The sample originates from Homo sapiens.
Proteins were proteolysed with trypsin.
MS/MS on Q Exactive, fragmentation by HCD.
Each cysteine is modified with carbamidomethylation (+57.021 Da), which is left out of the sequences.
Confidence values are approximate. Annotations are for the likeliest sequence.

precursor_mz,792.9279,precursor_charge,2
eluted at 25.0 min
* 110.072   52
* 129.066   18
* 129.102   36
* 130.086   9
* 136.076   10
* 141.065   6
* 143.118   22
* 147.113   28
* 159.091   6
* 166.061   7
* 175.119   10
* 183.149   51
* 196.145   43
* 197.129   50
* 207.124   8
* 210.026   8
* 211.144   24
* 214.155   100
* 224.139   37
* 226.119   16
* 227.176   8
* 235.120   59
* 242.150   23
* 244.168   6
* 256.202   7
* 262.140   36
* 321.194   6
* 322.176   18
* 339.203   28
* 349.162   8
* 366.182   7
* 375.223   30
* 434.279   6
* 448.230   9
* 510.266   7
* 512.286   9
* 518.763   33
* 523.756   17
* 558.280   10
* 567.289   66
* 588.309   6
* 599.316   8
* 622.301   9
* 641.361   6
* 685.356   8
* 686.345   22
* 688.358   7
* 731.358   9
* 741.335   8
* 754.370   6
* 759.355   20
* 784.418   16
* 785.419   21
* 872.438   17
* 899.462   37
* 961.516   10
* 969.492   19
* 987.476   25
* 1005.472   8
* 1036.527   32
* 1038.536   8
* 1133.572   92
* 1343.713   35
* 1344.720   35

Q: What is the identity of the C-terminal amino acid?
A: It is lysine (K).

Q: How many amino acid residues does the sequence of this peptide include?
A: Peptide length = 14 residues.

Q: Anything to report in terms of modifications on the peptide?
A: No modifications to list.

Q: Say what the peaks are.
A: y1 +K 147.113; y2 +D 262.140; y3 +L 375.223; y4 +H 512.286; y5 +S 599.316; y6 +S 686.345; y7 +V 785.419; y8 +N 899.462; y9 +H 1036.527; y9++ 518.763; y10 +P 1133.572; y10++ 567.289; y12 +PL 1343.713; b2 +QL 242.150; b3 +P 339.203; y1-H2O 129.102; y1-NH3 130.086; y10-H2O++ 558.280; b2-H2O 224.139; b3-H2O 321.194; b3-NH3 322.176; b4-H2O 434.279; a2 214.155; prec-NH3++ 784.418; LP-CO internal 183.149; PH-CO internal 207.124; LP internal 211.144; PH internal 235.120; PHN internal 349.162; PHNV internal 448.230; imm H 110.072; y12 isotope 1344.720

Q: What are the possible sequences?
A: QLPLPHNVSSHLDK
ID confidence: secure, 99%

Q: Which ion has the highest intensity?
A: At m/z 214.155 the ion is a2, which denotes the first 2 residues (QL), charge 1+, minus CO.

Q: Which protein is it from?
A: Hypoxia-inducible factor 1-alpha (HIF1A, Q16665), residues 43 to 56.

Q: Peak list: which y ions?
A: y1, y2, y3, y4, y5, y6, y7, y8, y9, y10 and y12.

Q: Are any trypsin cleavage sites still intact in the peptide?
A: None.